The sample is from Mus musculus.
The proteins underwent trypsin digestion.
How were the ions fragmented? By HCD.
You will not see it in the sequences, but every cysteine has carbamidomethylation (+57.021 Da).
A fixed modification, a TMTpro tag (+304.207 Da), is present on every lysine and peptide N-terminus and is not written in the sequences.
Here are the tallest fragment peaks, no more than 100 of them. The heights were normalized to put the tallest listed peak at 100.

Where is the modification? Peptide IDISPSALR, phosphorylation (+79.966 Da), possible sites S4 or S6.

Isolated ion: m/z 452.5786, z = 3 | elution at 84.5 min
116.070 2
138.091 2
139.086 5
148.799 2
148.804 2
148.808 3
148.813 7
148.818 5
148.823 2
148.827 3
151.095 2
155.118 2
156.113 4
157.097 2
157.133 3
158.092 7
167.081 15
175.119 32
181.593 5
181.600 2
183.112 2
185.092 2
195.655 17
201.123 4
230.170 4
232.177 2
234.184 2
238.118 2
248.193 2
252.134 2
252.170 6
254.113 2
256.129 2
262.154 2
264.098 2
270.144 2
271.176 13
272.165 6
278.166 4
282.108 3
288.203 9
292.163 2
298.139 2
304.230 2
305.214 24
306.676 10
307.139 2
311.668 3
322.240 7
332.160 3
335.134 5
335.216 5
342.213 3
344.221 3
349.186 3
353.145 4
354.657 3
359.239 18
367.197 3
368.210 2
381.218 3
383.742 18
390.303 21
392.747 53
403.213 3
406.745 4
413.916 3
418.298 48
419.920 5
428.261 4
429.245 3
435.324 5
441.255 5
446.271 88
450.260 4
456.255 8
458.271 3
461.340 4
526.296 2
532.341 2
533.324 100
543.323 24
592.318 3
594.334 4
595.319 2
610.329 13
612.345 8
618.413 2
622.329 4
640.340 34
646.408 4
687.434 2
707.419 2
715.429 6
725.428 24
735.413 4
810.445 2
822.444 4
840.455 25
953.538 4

Assigned site S4: IDIS[Phospho]PSALR. Evidence: y5^2+ at 272.165, y4 at 446.271 and y5 at 543.323. Fits S4. Does not fit S6.

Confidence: near certain
Identified fragments:
  157.097 internal PS-28
  158.092 y1-17
  167.081 internal PS-18
  175.119 y1
  185.092 internal PS
  238.118 internal PSA-18
  256.129 internal PSA
  271.176 y2-17
  272.165 y5^2+
  288.203 y2
  305.214 tag ion
  306.676 y6-98^2+
  342.213 y3-17
  359.239 y3
  390.303 a1
  418.298 b1
  419.920 precursor-98^3+
  428.261 y4-18
  429.245 y4-17
  446.271 y4
  526.296 y5-17
  533.324 b2
  543.323 y5
  612.345 y6-98
  618.413 a3
  646.408 b3
  715.429 b4-98
  725.428 y7-98
  840.455 y8-98